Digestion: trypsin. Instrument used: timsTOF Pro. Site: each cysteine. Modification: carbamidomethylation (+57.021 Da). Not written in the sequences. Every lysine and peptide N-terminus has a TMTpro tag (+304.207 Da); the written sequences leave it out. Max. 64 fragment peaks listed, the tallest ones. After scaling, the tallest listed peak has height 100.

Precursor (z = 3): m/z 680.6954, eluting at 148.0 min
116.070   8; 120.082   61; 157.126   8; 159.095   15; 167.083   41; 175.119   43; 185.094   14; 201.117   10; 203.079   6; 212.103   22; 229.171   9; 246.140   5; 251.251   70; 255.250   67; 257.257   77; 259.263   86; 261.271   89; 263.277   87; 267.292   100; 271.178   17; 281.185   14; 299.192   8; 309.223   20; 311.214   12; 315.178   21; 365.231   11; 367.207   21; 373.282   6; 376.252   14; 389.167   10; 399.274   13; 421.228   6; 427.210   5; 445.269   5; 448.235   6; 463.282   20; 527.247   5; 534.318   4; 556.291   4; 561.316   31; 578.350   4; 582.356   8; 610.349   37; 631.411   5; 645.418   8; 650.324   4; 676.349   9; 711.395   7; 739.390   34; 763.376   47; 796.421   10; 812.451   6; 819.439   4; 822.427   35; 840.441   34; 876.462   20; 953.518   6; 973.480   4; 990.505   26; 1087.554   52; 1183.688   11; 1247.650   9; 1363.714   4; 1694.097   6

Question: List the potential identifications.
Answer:
- ASFETLPNISDLCLR - high, 99%

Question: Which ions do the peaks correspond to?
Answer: 120.08 (F immonium), 175.12 (y_1), 271.18 (y_2-NH3), 376.25 (b_1), 445.27 (b_2-H2O), 448.24 (y_3), 463.28 (b_2), 527.25 (int. PNISD), 561.32 (y_4), 582.36 (a_3), 610.35 (b_3), 676.35 (y_5), 711.40 (a_4), 739.39 (b_4), 763.38 (y_6), 812.45 (a_5), 822.43 (b_5-H2O), 840.44 (b_5), 876.46 (y_7), 953.52 (b_6), 973.48 (y_8-NH3), 990.51 (y_8), 1087.55 (y_9)

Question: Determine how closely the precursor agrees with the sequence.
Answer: Theory gives m/z 680.6967; the error is then -1.9 ppm.

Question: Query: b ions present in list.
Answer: b1, b2, b3, b4, b5 and b6.